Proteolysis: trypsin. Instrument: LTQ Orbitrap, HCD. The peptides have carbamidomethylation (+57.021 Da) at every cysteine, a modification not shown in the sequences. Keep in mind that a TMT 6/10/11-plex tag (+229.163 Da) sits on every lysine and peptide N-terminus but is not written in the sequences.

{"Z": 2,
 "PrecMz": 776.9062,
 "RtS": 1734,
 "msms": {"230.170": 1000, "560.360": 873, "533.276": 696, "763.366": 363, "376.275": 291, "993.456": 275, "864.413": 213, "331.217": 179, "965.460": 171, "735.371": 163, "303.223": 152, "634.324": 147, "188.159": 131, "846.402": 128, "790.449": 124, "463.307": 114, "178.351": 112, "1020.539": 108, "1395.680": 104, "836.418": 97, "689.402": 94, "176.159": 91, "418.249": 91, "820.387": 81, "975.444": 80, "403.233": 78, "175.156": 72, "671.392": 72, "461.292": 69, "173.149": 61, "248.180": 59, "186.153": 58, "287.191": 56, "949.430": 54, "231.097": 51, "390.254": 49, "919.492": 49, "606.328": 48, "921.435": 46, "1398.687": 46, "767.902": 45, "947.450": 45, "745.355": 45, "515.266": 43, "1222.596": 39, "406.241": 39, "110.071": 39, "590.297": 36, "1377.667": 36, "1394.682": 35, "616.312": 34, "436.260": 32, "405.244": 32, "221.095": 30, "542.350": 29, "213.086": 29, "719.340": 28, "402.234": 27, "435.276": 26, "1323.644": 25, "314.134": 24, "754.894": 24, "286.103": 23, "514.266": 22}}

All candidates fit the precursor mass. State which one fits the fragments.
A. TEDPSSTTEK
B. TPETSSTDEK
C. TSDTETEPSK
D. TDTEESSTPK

Answer C: TSDTETEPSK. A count of matched b and y ions gives 5 for A, 3 for B, 15 for C and 3 for D.

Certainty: 99%
Peak assignments:
cleaved tag	230.170
y3+	560.360
b3+	533.276
b5+	763.366
y1+	376.275
b7+	993.456
b6+	864.413
b1+	331.217
a7+	965.460
a5+	735.371
a1+	303.223
b4+	634.324
b6-H2O+	846.402
y5+	790.449
y2+	463.307
y7+	1020.539
a6+	836.418
y4+	689.402
b2+	418.249
b7-H2O+	975.444
y4-H2O+	671.392
internal TE	231.097
a2+	390.254
y6+	919.492
a4+	606.328
precursor-H2O++	767.902
b5-H2O+	745.355
b3-H2O+	515.266
y9+	1222.596
b4-H2O+	616.312
y3-H2O+	542.350
internal TE-H2O	213.086
internal EPS	314.134